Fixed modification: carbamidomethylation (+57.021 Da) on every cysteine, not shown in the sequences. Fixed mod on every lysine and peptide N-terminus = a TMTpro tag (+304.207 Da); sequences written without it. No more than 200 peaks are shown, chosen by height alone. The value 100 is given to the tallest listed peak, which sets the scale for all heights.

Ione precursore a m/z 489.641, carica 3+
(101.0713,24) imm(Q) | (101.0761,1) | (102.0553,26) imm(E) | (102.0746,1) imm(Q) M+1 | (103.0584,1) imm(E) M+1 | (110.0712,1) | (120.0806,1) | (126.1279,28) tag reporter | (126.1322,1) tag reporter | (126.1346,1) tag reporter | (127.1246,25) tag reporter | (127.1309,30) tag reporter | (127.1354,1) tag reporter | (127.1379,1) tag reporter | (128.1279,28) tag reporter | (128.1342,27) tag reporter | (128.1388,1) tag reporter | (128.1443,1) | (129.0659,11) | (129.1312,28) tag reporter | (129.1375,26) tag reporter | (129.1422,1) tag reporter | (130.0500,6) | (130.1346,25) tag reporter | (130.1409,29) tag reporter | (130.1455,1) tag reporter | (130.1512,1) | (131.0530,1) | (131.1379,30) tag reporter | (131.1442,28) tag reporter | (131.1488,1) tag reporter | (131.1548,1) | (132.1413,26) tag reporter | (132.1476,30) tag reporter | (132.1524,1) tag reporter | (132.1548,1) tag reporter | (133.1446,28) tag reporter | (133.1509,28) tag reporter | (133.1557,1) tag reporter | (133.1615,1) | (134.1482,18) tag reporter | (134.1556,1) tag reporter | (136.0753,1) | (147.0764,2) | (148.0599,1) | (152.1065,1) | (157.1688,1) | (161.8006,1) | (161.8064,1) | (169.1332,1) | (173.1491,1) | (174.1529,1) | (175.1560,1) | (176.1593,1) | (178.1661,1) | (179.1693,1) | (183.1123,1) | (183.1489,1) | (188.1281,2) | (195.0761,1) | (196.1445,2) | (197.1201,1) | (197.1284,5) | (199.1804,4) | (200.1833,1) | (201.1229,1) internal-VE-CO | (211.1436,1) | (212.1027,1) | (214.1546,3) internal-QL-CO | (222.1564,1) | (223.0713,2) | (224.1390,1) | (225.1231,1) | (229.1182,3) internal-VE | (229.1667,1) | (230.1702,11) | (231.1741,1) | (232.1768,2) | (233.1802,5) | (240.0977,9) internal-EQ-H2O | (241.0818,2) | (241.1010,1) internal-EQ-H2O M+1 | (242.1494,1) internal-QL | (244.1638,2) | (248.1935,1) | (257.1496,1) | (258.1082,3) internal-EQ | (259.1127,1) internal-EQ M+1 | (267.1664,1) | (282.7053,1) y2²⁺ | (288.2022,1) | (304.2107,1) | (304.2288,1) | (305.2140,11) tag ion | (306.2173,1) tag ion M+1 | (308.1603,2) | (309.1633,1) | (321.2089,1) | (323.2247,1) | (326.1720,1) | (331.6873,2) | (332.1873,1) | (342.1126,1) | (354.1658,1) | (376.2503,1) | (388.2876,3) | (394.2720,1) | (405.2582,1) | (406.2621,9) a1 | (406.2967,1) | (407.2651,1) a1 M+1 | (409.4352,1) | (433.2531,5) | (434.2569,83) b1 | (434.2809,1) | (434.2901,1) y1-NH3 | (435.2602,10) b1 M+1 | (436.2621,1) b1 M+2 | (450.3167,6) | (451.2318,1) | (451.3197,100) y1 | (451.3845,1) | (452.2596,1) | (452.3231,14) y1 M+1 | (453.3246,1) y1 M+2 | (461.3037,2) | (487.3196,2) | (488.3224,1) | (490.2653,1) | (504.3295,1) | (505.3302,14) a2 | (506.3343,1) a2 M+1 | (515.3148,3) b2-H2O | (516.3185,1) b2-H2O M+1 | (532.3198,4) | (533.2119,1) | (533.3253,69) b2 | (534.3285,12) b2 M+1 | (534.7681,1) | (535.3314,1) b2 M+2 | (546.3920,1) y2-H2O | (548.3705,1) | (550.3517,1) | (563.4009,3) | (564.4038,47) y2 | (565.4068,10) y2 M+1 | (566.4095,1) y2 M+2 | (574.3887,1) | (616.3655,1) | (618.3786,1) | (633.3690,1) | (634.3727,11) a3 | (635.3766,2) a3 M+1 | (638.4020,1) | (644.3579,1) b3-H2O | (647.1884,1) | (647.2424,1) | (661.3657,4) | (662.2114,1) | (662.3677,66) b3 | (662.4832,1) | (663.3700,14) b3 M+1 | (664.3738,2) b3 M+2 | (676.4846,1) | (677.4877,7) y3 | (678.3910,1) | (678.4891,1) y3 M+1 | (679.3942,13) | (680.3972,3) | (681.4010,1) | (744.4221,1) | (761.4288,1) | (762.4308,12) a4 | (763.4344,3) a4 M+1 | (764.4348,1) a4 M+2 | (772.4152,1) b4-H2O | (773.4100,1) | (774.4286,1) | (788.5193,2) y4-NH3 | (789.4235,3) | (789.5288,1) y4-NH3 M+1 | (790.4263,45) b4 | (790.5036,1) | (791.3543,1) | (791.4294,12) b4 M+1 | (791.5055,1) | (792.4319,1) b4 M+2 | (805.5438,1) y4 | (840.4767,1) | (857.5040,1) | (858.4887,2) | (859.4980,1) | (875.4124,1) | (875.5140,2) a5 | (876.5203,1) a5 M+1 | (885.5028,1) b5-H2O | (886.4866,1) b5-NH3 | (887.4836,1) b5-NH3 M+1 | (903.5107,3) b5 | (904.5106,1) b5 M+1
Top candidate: EVEQLIK
Estimated confidence: 0.99
Competing matches: n/a
Modifications: only the fixed ones; Elemental formula: C54[13C]14H117N11[15N]4O19; Calculated mass: 1465.9001 Da; Explained intensity: 87%; Bond coverage: 6 of 6; Species: Homo sapiens; Measured neutral mass: 1465.901 Da

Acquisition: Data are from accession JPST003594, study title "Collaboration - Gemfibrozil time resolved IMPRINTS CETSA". The sample is from Homo sapiens. Sample details: strain: PC3; fraction: 8. The proteins underwent trypsin digestion. Spectra were acquired by HCD fragmentation; the instrument was Q Exactive.